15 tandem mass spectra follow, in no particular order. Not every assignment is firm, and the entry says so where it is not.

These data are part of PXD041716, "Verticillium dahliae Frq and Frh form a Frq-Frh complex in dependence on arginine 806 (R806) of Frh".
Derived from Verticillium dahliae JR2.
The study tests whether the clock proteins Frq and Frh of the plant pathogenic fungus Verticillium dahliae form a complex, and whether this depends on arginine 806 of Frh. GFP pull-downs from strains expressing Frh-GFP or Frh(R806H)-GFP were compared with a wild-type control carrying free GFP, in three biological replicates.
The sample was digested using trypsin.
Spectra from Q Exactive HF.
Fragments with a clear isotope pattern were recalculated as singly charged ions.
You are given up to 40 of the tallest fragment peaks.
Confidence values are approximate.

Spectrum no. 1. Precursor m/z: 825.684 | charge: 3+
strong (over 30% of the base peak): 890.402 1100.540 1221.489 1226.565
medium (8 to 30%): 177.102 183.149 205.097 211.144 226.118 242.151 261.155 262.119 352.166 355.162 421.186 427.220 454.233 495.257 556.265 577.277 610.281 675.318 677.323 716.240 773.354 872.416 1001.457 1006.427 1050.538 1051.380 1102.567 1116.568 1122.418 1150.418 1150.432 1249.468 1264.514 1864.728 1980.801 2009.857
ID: FGFNPDESFAVPQEVYDAYNK with a calcium ion in place of two protons (+37.947 Da) (unlocalised)
Assignment confidence: probable
Precursor neutral mass: 2474.030 Da
What each peak is:
1226.565 y10
495.257 y4
1150.418 b10
2009.857 y17
261.155 y2
1122.418 a10
773.354 y6
205.097 b2
1001.457 y8
454.233 int. VPQE
1980.801 b17
355.162 int. PQE
177.102 a2
872.416 y7
610.281 y5
352.166 b3

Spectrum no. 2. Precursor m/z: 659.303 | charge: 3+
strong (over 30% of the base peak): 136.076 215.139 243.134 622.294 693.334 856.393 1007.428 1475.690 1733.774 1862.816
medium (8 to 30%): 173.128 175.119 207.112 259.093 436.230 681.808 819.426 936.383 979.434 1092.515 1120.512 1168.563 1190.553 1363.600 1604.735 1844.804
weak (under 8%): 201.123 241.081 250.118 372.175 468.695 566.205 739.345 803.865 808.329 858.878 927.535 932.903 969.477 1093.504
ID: IEEELGDQAIYAGENFR plus a sodium ion in place of a proton (+21.982 Da), site not determined
Assignment confidence: probable
Precursor neutral mass: 1974.887 Da
What each peak is:
1733.774 y15
856.393 y7
622.294 y5
693.334 y6
215.139 a2
1862.816 y16
243.134 b2
1475.690 y13
136.076 imm. Y
1007.428 b9
1604.735 y14
681.808 y12²⁺
1120.512 b10
1844.804 y16-H2O
979.434 a9
175.119 y1
1092.515 a10
436.230 y3
259.093 int. EE
1168.563 y10
936.383 b8
969.477 y8
808.329 b7
858.878 y15-NH3²⁺
241.081 int. EE-H2O
372.175 b3

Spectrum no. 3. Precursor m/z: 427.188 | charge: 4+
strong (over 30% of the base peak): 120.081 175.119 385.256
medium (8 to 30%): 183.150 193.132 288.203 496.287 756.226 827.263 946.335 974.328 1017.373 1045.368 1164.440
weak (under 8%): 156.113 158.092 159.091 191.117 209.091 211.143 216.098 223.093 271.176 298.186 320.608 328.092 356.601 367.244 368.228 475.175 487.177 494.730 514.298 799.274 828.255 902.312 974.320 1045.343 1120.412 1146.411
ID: TNSNWDAFAFEPIR plus a calcium ion in place of two protons (+37.947 Da), site not determined
Assignment confidence: probable
Precursor neutral mass: 1704.723 Da
What each peak is:
120.081 imm. F
385.256 y3
175.119 y1
496.287 y4-H2O
288.203 y2
827.263 b7
1045.368 b9
756.226 b6
193.132 y3²⁺
183.150 int. PI-CO
1017.373 a9
946.335 a8
974.328 b8
368.228 y3-NH3
158.092 y1-NH3
271.176 y2-NH3
159.091 imm. W
367.244 y3-H2O
211.143 int. PI
514.298 y4
216.098 b2
799.274 a7

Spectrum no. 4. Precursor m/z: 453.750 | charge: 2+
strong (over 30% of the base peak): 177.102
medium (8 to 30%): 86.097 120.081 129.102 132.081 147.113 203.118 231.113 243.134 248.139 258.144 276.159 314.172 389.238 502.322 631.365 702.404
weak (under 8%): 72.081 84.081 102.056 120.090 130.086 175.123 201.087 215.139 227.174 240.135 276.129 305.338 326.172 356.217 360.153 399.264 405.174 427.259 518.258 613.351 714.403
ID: [+57.0215]-FAELLEK
Assignment confidence: probable
Calculated monoisotopic mass: 905.4858 Da
Matched intensity: 82%
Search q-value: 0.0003
Precursor neutral mass: 905.485 Da
Residues the ladder does not order: none
What each peak is:
177.102 a1
120.081 imm. F
248.139 a2
702.404 y6
631.365 y5
276.159 y2
86.097 imm. L/I
147.113 y1
258.144 y2-H2O
389.238 y3
502.322 y4
129.102 y1-H2O
243.134 int. EL
314.172 int. AEL
84.081 imm. K-NH3
405.174 b3
130.086 y1-NH3
201.087 int. AE
356.217 int. ELL
613.351 y5-H2O
276.129 b2
215.139 int. EL-CO
518.258 b4
227.174 int. LL
102.056 imm. E

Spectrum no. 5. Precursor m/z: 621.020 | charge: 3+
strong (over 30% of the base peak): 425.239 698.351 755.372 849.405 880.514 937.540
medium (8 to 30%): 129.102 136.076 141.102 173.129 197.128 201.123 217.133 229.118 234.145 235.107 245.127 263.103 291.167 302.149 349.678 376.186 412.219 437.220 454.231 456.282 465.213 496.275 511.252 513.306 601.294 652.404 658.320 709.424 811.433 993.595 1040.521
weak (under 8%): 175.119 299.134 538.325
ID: [+57.0215]-KDVIPVIDLLPFGYSK
Assignment confidence: uncertain
Also possible: KD[+57.0215]VIPVIDLLPFGYSK (outside chance); K[+57.0215]DVIPVIDLLPFGYSK (outside chance)
Precursor neutral mass: 1860.038 Da
What each peak is (top candidate):
698.351 y6
937.540 b8
425.239 int. DVIP
513.306 b4
709.424 b6
454.231 y4
496.275 b4-NH3
302.149 int. PFG
811.433 y7
129.102 y1-H2O
465.213 int. PFGY
136.076 imm. Y
234.145 y2
349.678 y6²⁺
601.294 y5
538.325 int. PVIDL

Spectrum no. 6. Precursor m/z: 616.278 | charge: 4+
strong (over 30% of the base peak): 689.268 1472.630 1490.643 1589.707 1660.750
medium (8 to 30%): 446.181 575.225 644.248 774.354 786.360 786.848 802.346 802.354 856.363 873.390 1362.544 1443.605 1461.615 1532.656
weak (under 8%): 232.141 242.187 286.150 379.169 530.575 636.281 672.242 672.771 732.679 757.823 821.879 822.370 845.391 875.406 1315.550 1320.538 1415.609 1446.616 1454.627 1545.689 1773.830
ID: REC[+57.0215]ENLAVGLSSLQFNTDNEK plus a calcium ion in place of two protons (+37.947 Da), site not determined
Assignment confidence: uncertain
Precursor neutral mass: 2461.083 Da
What each peak is:
689.268 b5
1490.643 y13
1589.707 y14
1660.750 y15
1472.630 y13-H2O
873.390 b7
575.225 b4
446.181 b3
786.360 y14-H2O²⁺
802.354 b6
774.354 a6
786.848 y14-NH3²⁺
856.363 b7-NH3
1415.609 y12-H2O
822.370 y15-NH3²⁺
1320.538 y11
821.879 y15-H2O²⁺
286.150 b2
845.391 a7
672.242 b5-NH3
1773.830 y16

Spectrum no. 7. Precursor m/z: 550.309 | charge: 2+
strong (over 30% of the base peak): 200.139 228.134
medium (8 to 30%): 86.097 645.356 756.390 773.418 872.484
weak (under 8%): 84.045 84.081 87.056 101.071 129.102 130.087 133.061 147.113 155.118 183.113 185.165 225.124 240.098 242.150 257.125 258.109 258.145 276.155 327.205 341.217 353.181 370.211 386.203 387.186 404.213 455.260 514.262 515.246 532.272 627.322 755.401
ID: [+57.0215]-GLVQLQQEK
Assignment confidence: favoured
Precursor neutral mass: 1098.603 Da
What each peak is:
200.139 a2
228.134 b2
872.484 y7
773.418 y6
86.097 imm. L/I
645.356 y5
756.390 y6-NH3
532.272 y4
515.246 y4-NH3
387.186 y3-NH3
404.213 y3
514.262 y4-H2O
327.205 b3
129.102 y1-H2O
370.211 int. QLQ
242.150 int. QL
386.203 y3-H2O
147.113 y1
755.401 y6-H2O
341.217 int. LVQ
276.155 y2
87.056 a1
455.260 b4
101.071 imm. Q
258.145 y2-H2O
257.125 int. QQ
130.087 y1-NH3
84.081 imm. K-NH3
258.109 int. QE
84.045 imm. E-H2O
240.098 int. QE-H2O

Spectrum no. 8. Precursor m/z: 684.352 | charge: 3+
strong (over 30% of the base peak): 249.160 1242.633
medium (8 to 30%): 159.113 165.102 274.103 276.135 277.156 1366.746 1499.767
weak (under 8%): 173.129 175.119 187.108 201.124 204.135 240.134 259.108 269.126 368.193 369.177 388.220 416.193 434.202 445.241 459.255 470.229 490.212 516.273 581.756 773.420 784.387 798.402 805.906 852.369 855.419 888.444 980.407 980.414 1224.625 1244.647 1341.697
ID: YIFQGTVPGSIDK[+57.0215]EAPSGK
Assignment confidence: outside chance
Also possible: YIFQGTVPGSIDKE[+57.0215]APSGK (outside chance); YIFQGTVPGSIDKEAPSGK[+57.0215] (outside chance)
Precursor neutral mass: 2050.034 Da
What each peak is (top candidate):
1242.633 y12
249.160 a2
277.156 b2
276.135 int. FQ
1499.767 y15
1224.625 y12-H2O
1341.697 y13
773.420 y7
187.108 y2-NH3
888.444 y8
388.220 y4
805.906 y16-NH3²⁺
173.129 int. TV-CO
459.255 y5
204.135 y2
434.202 int. FQGT
201.124 int. TV

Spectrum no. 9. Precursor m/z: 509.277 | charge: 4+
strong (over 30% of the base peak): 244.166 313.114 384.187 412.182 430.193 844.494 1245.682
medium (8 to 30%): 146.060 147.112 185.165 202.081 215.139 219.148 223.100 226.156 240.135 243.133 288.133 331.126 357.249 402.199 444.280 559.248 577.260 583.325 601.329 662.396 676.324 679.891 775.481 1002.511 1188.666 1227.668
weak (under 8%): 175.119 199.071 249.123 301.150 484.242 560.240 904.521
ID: ESNVFVIGSEKPW[+3.9949]ISLPK
Assignment confidence: probable
Calculated monoisotopic mass: 2033.0833 Da
Matched intensity: 70%
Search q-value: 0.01
Precursor neutral mass: 2033.079 Da
Residues the ladder does not order: E1-N3, S9-K11, P12-I14
What each peak is:
244.166 y2
844.494 y7
1245.682 y11
430.193 b4
412.182 b4-H2O
313.114 b3-H2O
226.156 y2-H2O
331.126 b3
679.891 y12²⁺
577.260 b5
288.133 int. PW[+3.9949]
147.112 y1
1227.668 y11-H2O
402.199 a4
559.248 b5-H2O
202.081 int. SN
444.280 y4
676.324 b6
357.249 y3
1188.666 y10
301.150 int. SNV
560.240 b5-NH3
199.071 b2-H2O

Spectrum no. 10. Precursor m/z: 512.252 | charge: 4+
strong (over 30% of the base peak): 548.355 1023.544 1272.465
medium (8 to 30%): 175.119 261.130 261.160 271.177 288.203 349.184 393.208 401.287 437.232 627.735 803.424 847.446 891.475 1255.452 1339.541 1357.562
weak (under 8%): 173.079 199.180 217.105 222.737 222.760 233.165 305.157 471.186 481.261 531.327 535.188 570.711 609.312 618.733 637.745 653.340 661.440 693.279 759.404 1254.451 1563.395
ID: ESDSAYVPAEANLIFLIR with a calcium ion in place of two protons (+37.947 Da) (unlocalised)
Assignment confidence: uncertain
Precursor neutral mass: 2044.979 Da
What each peak is:
548.355 y4
1272.465 b12
1255.452 b12-NH3
401.287 y3
175.119 y1
288.203 y2
271.177 y2-NH3
261.160 int. IF
233.165 int. IF-CO
661.440 y5
1254.451 b12-H2O
531.327 y4-NH3

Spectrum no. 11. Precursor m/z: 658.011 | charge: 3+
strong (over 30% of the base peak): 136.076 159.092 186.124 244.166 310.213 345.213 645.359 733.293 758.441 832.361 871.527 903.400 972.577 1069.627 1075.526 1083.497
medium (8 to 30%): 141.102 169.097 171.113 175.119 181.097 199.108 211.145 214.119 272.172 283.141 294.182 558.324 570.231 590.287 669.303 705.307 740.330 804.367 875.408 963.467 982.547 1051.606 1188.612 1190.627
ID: YPN[+0.9840]GNWVAPTIISNVTPK
Assignment confidence: favoured
Also possible: YPNGN[+0.9840]WVAPTIISNVTPK (outside chance)
Precursor neutral mass: 1971.011 Da
What each peak is (top candidate):
758.441 y7
645.359 y6
733.293 b6
1069.627 y10
244.166 y2
186.124 int. NV-CO
903.400 b8
871.527 y8
832.361 b7
136.076 imm. Y
159.092 imm. W
345.213 y3
972.577 y9
1083.497 b10-H2O
875.408 a8
181.097 int. PT-H2O
171.113 int. VA
804.367 a7
1051.606 y10-H2O
199.108 int. PT
169.097 int. AP
214.119 int. NV
141.102 int. AP-CO
669.303 int. PN[+0.9840]GNWV
558.324 y5
570.231 int. PN[+0.9840]GNW

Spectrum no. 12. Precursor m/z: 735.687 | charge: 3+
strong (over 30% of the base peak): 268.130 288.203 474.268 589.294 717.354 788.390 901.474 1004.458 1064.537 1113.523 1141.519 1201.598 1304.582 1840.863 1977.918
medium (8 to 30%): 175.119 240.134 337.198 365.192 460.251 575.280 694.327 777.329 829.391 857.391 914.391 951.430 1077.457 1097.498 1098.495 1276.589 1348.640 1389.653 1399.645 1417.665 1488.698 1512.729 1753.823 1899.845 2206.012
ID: AGVHSNQYFHYLAQN[+0.9840]GEIR
Assignment confidence: secure
Calculated monoisotopic mass: 2204.0399 Da
Matched intensity: 80%
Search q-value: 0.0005
Precursor neutral mass: 2204.039 Da
Residues the ladder does not order: A1-V3, N6-Q7, G16-E17
What each peak is:
1141.519 b10
788.390 y7
901.474 y8
474.268 y4
1064.537 y9
1004.458 b9
288.203 y2
1977.918 y16
589.294 y5
1840.863 y15
1304.582 b11
717.354 y6
1201.598 y10
1113.523 a10
857.391 b8
365.192 b4
829.391 a8
1276.589 a11
1417.665 b12
337.198 a4
175.119 y1
694.327 b7
1399.645 b12-H2O
1899.845 b17-H2O
1488.698 b13
1753.823 y14

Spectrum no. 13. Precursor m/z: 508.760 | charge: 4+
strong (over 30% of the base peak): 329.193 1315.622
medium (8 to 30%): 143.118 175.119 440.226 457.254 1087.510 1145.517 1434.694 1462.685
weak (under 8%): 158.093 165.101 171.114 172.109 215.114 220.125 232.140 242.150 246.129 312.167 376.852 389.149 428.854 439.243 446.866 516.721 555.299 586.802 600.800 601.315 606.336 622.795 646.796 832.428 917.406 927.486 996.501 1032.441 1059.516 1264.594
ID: [+57.0215]-AVIQHPSHC[+57.0215]LDFLQPGR
Assignment confidence: uncertain
Also possible: AVIQH[+57.0215]PSHC[+57.0215]LDFLQPGR (outside chance)
Precursor neutral mass: 2031.011 Da
What each peak is (top candidate):
1315.622 b11
329.193 y3
175.119 y1
1462.685 b12
1434.694 a12
1087.510 b9
440.226 y4-NH3
457.254 y4
165.101 y3²⁺
1059.516 a9
232.140 y2
927.486 b8
389.149 int. C[+57.0215]LD
312.167 y3-NH3
439.243 y4-H2O
600.800 b10²⁺
215.114 y2-NH3
158.093 y1-NH3
606.336 b5
242.150 int. IQ
832.428 y7

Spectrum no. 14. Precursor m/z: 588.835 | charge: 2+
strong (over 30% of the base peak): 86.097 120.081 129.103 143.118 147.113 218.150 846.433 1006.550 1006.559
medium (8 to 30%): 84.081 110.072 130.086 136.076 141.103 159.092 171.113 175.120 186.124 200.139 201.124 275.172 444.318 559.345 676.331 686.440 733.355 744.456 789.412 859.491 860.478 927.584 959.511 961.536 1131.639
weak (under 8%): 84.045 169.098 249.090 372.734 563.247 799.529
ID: GLFDK[+57.0215]DLIAK
Assignment confidence: favoured
Precursor neutral mass: 1175.655 Da
What each peak is:
143.118 a2
86.097 imm. L/I
1006.559 y8
120.081 imm. F
218.150 y2
129.103 y1-H2O
147.113 y1
846.433 b7
171.113 b2
84.081 imm. K-NH3
130.086 y1-NH3
859.491 y7
733.355 b6
744.456 y6
559.345 y5
444.318 y4
200.139 y2-H2O
959.511 b8
201.124 y2-NH3
372.734 y6²⁺
563.247 int. FDK[+57.0215]D

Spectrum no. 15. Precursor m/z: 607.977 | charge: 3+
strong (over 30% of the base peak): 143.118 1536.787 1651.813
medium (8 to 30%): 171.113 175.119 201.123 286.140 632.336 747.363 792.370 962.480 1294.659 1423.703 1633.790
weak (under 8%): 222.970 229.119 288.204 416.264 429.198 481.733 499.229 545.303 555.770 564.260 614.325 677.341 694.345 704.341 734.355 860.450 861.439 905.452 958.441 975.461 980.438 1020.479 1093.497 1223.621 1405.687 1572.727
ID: GIDLEALLDLDSEQLR, carrying a sodium ion in place of a proton (+21.982 Da) at an undetermined site
Assignment confidence: probable
Precursor neutral mass: 1820.909 Da
What each peak is:
1651.813 y14
143.118 a2
1536.787 y13
1423.703 y12
1294.659 y11
632.336 y5
1633.790 y14-H2O
747.363 y6
171.113 b2
286.140 b3
175.119 y1
201.123 int. ID-CO
962.480 b9
860.450 y7
416.264 y3
1405.687 y12-H2O
229.119 int. ID
1223.621 y10
545.303 y4
555.770 y9²⁺
288.204 y2
499.229 y8²⁺
614.325 y5-H2O
980.438 y8-NH3
429.198 int. DLEA